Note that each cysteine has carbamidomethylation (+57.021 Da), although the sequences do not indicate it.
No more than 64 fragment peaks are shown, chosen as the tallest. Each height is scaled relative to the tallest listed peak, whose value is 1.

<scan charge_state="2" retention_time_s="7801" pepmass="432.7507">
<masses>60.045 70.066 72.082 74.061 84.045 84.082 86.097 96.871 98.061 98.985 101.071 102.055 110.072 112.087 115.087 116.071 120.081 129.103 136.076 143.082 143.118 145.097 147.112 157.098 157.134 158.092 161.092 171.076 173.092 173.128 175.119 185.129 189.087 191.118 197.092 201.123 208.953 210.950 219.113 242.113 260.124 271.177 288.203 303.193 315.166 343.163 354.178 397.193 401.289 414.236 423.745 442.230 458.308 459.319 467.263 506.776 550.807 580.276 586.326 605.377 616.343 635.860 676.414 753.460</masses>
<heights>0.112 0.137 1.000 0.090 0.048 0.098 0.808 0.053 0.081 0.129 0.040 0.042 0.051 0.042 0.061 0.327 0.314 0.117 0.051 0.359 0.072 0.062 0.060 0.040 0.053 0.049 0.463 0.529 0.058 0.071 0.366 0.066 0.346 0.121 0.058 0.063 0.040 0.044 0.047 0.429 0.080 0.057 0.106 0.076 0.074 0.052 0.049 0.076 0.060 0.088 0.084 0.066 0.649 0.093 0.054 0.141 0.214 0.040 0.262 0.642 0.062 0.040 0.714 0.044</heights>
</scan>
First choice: STAFGILR, confident
Mods: none
Chemical formula: C39H65N11O11
Share of listed intensity explained: 58%
Bonds covered: 6 of 7
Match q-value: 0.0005
Peptide ends: one end was not made by the enzyme
Peaks accounted for:
mz,ion
60.045,a1
74.061,immonium T
86.097,immonium L/I
112.087,immonium R-NH3
120.081,immonium F
145.097,internal TA-CO
158.092,y1-NH3
161.092,a2
171.076,b2-H2O
173.092,internal TA
175.119,y1
189.087,b2
191.118,internal AF-CO
219.113,internal AF
242.113,b3-H2O
260.124,b3
271.177,y2-NH3
288.203,y2
303.193,y5²⁺
401.289,y3
423.745,prec-H2O²⁺
458.308,y4
605.377,y5
676.414,y6

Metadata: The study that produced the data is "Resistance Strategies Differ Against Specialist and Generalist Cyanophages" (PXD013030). Sample details: organism: Synechococcus; treatment: cyanophage infection. The peptides come from proteins digested with trypsin. How were the spectra acquired? On Q Exactive, using HCD.